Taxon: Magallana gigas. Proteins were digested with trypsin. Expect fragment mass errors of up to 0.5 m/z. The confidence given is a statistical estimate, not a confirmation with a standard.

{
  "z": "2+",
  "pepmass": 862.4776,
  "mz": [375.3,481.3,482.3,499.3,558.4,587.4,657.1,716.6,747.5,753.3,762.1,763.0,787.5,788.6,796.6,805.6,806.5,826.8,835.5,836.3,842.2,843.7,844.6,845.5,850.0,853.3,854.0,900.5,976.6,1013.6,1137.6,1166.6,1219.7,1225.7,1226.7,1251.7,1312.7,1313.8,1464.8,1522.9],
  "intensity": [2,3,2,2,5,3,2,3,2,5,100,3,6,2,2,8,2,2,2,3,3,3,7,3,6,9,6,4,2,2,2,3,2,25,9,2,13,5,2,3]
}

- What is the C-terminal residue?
  K = lysine.

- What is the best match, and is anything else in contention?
  NSPISPDILAEIVDIK (confidence 99%)

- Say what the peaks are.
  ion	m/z
y14²⁺	762.1
y11	1225.7
y12	1312.7
p-H2O²⁺	853.3
y11 iso1	1226.7
y15²⁺	805.6
y7	787.5
y12 iso1	1313.8
y8	900.5
b5-H2O	481.3
y6	716.6
y14	1522.9
y5	587.4
y7 iso1	788.6
b11	1137.6
y3	375.3
b5	499.3
b14	1464.8
y9	1013.6

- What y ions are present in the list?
  y3, y5, y6, y7, y8, y9, y11, y12, y14 and y15.

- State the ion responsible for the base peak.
  The peak at m/z 762.1 belongs to y14²⁺, i.e. the last 14 residues (PISPDILAEIVDIK), charge 2+.